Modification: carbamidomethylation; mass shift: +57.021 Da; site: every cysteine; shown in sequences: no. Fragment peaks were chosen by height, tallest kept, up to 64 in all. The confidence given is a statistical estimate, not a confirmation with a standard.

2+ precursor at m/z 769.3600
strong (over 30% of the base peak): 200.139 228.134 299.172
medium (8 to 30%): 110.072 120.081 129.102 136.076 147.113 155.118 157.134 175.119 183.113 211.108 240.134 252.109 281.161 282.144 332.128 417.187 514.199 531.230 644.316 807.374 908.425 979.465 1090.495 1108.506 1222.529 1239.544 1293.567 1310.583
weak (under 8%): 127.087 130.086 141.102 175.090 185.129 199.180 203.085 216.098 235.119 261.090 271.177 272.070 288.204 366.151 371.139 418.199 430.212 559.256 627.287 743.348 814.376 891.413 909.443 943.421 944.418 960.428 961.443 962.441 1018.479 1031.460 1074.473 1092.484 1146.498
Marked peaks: {"110.07": "imm(H)", "120.08": "imm(F)", "136.08": "imm(Y)", "157.13": "internal LA-CO", "175.09": "internal AM-CO", "185.13": "internal LA", "200.14": "a2", "203.09": "internal AM", "211.11": "b2-NH3", "228.13": "b2", "252.11": "internal NH", "261.09": "internal ME", "271.18": "a3", "281.16": "b3-H2O", "282.14": "b3-NH3", "299.17": "b3", "332.13": "internal AME", "366.15": "internal NHN", "417.19": "y3", "430.21": "b4", "531.23": "y4", "559.26": "b5", "627.29": "y5-NH3", "644.32": "y5", "807.37": "y6", "908.43": "y7", "962.44": "y8-NH3", "979.47": "y8", "1090.50": "y9-H2O", "1108.51": "y9", "1222.53": "y10-NH3", "1239.54": "y10", "1293.57": "y11-NH3", "1310.58": "y11"}
Peptide: NLAMEATYINHNF
P(correct): 0.99
Chemical formula: C68H100N18O21S | Calculated monoisotopic mass: 1536.7031 Da | Precursor error: +1.5 ppm | Share of listed intensity explained: 77% | Cleavages seen: 9 of 12

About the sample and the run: organism=Homo sapiens. The fragments were produced by HCD.